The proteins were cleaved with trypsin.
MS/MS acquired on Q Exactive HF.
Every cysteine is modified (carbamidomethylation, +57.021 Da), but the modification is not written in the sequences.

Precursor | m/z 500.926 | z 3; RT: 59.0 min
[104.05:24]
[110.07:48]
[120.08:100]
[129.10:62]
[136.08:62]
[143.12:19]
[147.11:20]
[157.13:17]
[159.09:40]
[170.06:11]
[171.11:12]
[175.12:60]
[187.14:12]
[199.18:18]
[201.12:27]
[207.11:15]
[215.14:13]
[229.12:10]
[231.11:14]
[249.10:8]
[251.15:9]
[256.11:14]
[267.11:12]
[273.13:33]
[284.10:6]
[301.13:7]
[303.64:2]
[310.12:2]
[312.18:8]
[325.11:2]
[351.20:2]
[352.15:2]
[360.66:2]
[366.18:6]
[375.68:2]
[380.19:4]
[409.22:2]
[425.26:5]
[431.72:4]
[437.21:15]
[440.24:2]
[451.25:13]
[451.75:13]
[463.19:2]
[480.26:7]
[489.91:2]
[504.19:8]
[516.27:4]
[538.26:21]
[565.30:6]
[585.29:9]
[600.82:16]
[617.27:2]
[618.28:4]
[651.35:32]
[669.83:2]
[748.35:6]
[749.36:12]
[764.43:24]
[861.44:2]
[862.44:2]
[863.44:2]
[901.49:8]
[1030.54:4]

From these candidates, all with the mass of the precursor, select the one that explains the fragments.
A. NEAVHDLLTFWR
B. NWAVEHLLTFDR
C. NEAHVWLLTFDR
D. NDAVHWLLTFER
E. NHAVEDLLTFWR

NWAVEHLLTFDR (B). Matched b and y fragment ions: 1 for A, 11 for B, 5 for C, 2 for D and 1 for E.

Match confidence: secure
Marked peaks:
mz,ion
120.08,F immonium
175.12,y1+
110.07,H immonium
159.09,W immonium
273.13,a2+
651.35,y5+
201.12,int(VE-CO)
764.43,y6+
538.26,y4+
143.12,int(AV-CO)
600.82,y10++
437.21,y3+
451.75,y7++ iso1
215.14,int(LT)
451.25,y7++
187.14,int(LT-CO)
267.11,int(EH)
171.11,int(AV)
229.12,int(VE)
251.15,int(HL)
249.10,int(EH-H2O)
901.49,y7+
301.13,b2+
565.30,y9++
284.10,b2-NH3+
366.18,int(VEH)
380.19,int(EHL)
1030.54,y8+
360.66,b6-NH3++